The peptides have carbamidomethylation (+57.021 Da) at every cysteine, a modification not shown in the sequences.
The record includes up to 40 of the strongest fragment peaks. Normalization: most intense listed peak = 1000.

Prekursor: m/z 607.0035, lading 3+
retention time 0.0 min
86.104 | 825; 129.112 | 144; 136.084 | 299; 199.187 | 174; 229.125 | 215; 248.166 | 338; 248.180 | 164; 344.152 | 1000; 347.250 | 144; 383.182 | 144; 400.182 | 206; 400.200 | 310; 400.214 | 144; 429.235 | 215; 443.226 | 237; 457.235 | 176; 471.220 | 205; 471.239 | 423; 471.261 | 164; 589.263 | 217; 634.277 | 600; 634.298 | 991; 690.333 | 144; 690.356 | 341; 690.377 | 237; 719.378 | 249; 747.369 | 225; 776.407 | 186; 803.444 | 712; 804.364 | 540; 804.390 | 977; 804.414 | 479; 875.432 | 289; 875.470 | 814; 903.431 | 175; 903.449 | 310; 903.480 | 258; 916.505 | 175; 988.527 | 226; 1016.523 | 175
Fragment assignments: 129.112 [a1], 136.084 [b2²⁺], 248.166 [y2], 383.182 [b3-NH3], 400.200 [b3], 429.235 [internal DLVT], 443.226 [b8-H2O²⁺], 457.235 [internal LIDD], 471.239 [b4], 634.298 [b5], 690.356 [y6], 719.378 [a6], 747.369 [b6], 776.407 [a7], 803.444 [y7], 804.390 [b7], 875.470 [a8], 903.480 [b8], 916.505 [y8], 1016.523 [b9]
Assignment: RNEAYIGVLIDDLVTK, 0.99
Modified residues: none
Elemental formula: C81H135N21O26
Precursor error: -0.0 ppm
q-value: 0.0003
From protein: tRNA uridine 5-carboxymethylaminomethyl modification enzyme MnmG (mnmG, Q9ZML9)
Location: 402-417
Residues the ladder does not order: R1-N2, D11-V14, T15-K16

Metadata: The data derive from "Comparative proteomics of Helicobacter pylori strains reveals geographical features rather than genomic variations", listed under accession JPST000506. Experimental condition: organism: Helicobacter pylori. Digestion protease: trypsin.